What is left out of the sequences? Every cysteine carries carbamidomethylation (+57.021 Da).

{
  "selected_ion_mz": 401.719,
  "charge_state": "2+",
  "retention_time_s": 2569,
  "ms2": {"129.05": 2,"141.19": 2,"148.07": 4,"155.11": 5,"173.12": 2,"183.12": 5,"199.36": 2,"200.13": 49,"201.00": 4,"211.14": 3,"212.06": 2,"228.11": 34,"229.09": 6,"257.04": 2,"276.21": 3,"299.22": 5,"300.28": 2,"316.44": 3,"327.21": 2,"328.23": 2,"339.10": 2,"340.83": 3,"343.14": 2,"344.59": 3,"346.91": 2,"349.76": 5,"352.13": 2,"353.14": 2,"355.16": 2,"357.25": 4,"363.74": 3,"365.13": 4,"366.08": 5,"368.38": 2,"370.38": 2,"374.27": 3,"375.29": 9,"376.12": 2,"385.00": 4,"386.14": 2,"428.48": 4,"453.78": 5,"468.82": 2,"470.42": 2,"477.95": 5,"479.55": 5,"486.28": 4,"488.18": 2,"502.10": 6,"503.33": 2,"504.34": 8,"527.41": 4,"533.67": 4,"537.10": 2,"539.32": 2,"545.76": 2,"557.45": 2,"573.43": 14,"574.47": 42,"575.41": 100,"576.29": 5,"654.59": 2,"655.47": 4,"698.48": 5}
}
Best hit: NIAQ[+0.9840]VKE
Conf.: 0.90
Alternative assignments: N[+0.9840]IAQVKE - 0.10
The doubt is over which residue is modified.
PTMs: deamidation on Q4
Explained intensity: 56%
Protein match: Fructose-bisphosphate aldolase (fba1, P36580)
Residues: 152-158
Species: Schizosaccharomyces pombe
Neutral mass: 801.423 Da
Stretches of unproven order: N1-I2
Annotated peaks under the best match: y_5 = 575.41, a_2 = 200.13, b_2 = 228.11, y_3 = 375.29, y_4 = 504.34, y_5 iso1 = 576.29, b_3 = 299.22, b_6 = 655.47, y_1 = 148.07, y_3-H2O = 357.25, b_5 = 527.41, y_4-H2O = 486.28, b_2-NH3 = 211.14, y_2 = 276.21, y_5-H2O = 557.45, y_3 iso1 = 376.12

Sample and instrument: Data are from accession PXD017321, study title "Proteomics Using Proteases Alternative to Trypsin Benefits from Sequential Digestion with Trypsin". This one is from Schizosaccharomyces pombe OY26. Recorded for this sample: strain: oy26; material: whole cell lysate; extract: in-gel digest with GluC. Digested with Glu-C. Instrument: LTQ Orbitrap Elite; fragmentation: CID. Fragment masses are of low resolution, good to about 0.5 m/z.